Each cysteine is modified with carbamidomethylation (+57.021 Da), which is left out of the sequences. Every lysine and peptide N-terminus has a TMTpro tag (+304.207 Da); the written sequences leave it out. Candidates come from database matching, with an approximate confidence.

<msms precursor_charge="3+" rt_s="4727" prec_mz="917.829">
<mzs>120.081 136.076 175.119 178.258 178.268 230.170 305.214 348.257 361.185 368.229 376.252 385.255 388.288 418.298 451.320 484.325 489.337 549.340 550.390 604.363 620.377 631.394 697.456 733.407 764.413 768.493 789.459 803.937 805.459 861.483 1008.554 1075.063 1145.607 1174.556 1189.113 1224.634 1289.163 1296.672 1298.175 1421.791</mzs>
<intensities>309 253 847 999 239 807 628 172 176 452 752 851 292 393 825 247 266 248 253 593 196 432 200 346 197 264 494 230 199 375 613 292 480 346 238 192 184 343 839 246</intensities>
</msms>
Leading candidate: ALDEYYDKHFTEFVPLR - 0.99
Modifications: only the fixed ones | Monoisotopic mass: 2750.4565 Da | Explained intensity: 53% | Bonds covered: 12 of 16 | Source protein: V-type proton ATPase catalytic subunit A (Atp6v1a, P50516) | Precursor neutral mass: 2750.465 Da | Order taken from the database: Y5-D7, T11-E12, P15-L16
Assignments: 175.119 = y1, 385.255 = y3, 484.325 = y4, 631.394 = y5, 861.483 = y7, 1008.554 = y8, 1145.607 = y9, 789.459 = y10²⁺, 376.252 = b1, 489.337 = b2, 604.363 = b3, 733.407 = b4, 1174.556 = b7, 803.937 = b8²⁺, 368.229 = y3-NH3, 348.257 = a1, 120.081 = immonium F, 136.076 = immonium Y, 305.214 = tag ion
Likely also present: LMAGQEDSNGCINYEAFVK [z=3] - 451.320 = y1, 549.340 = b2, 550.390 = y2, 620.377 = b3, 697.456 = y3, 768.493 = y4, 805.459 = b5

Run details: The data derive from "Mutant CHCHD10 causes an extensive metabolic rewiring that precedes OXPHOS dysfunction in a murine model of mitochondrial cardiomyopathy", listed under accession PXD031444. The sample under study is from Mus musculus. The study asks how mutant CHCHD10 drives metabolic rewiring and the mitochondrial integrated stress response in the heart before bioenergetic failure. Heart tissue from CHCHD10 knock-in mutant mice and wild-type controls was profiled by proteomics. The sample: material: heart. Peptides were generated by digestion with trypsin. Instrument used: Orbitrap Fusion Lumos. Fragmentation used: HCD.